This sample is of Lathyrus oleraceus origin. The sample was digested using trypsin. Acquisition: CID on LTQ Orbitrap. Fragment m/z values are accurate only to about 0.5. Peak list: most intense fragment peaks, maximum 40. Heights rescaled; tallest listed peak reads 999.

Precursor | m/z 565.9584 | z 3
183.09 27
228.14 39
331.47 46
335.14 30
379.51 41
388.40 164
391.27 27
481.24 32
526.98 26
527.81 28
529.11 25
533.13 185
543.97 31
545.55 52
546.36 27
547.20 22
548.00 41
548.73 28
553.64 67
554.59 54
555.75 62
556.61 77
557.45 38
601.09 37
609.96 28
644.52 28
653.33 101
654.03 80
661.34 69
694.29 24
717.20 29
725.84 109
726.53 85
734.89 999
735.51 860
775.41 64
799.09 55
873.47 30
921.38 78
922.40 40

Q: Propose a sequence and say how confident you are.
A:
1. VKYSQEADNPTKSTK (0.99)

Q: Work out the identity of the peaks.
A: [(228.14, "b2"), (335.14, "y3"), (388.40, "y7^2+"), (391.27, "b3"), (481.24, "y9^2+"), (533.13, "y14^3+"), (609.96, "y11^2+"), (653.33, "y12^2+"), (661.34, "y6"), (725.84, "y13-H2O^2+"), (726.53, "y13-NH3^2+"), (734.89, "y13^2+"), (799.09, "y14^2+"), (921.38, "b8"), (922.40, "b8 13C")]

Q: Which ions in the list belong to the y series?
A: y3, y6, y7, y9, y11, y12, y13 and y14.

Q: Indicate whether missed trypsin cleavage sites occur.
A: 2 (after K2 and K12).

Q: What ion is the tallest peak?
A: Assignment for m/z 734.89: y13^2+, i.e. the last 13 residues (YSQEADNPTKSTK), charge 2+.